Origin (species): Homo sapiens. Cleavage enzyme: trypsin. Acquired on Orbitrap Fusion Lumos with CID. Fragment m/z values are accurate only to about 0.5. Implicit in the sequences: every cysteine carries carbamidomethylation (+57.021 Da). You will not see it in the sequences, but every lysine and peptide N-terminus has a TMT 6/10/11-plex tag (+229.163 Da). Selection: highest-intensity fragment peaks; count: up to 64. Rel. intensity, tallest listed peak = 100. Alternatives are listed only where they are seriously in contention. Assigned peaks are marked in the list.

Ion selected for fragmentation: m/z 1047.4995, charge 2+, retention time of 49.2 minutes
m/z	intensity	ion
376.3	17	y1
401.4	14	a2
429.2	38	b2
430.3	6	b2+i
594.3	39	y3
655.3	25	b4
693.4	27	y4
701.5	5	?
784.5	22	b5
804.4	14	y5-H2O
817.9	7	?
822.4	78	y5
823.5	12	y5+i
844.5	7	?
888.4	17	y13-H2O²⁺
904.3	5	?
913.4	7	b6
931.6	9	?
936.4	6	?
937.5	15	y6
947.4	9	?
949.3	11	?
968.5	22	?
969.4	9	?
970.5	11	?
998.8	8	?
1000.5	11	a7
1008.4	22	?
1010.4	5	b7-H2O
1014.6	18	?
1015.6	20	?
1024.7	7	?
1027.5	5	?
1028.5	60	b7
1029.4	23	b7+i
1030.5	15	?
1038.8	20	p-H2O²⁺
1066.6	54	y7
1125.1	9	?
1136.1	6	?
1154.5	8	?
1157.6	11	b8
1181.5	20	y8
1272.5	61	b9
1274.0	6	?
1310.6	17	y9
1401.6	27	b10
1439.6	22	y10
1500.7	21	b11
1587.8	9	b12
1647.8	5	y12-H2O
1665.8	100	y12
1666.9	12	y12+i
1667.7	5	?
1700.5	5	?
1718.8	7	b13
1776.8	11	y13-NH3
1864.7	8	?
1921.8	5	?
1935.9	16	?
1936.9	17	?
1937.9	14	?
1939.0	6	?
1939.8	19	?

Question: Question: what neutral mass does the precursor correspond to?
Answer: Mass (neutral) 2092.984 Da, computed as (m/z − 1.00728) × 2.

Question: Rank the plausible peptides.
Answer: AQPEEEDEDEVSMK (99%)

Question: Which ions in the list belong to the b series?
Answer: b2, b4, b5, b6, b7, b8, b9, b10, b11, b12 and b13.

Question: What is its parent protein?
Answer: FK506-binding protein 15 (FKBP15, Q5T1M5), residues 1184 to 1197.